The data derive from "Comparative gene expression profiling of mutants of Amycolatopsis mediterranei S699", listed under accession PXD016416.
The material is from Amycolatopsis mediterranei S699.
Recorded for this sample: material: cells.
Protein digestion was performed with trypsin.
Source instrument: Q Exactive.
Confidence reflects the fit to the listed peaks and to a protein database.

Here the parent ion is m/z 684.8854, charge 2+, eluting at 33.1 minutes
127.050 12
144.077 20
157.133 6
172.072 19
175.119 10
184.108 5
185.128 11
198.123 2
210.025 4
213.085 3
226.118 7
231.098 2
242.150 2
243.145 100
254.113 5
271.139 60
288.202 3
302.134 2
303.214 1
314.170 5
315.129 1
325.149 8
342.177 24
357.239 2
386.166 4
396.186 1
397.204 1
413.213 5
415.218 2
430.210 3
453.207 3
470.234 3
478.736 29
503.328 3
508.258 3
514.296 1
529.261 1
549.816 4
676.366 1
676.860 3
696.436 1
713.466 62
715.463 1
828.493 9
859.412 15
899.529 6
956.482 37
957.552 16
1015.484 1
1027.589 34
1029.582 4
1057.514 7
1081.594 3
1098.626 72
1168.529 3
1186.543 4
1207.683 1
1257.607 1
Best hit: [Carbamidomethyl]-NVAAGADPISLKR, 0.45
Measured neutral mass: 1367.756 Da
Identified fragments:
* 243.145 = a(2)
* 1098.626 = y(11)
* 713.466 = y(6)
* 271.139 = b(2)
* 1027.589 = y(10)
* 342.177 = b(3)
* 144.077 = a(1)
* 172.072 = b(1)
* 175.119 = y(1)
* 828.493 = y(7)
* 325.149 = b(3)-NH3
* 899.529 = y(8)
* 254.113 = b(2)-NH3
* 413.213 = b(4)
* 549.816 = y(11)++
* 503.328 = y(4)
* 453.207 = b(5)-NH3
* 470.234 = b(5)
* 1081.594 = y(11)-NH3
* 213.085 = int(DP)
* 357.239 = y(6)++
* 242.150 = int(VAA)
* 303.214 = y(2)
* 676.366 = parent-NH3++
* 315.129 = int(AGAD)
* 396.186 = b(4)-NH3
* 696.436 = y(6)-NH3
* 514.296 = y(10)++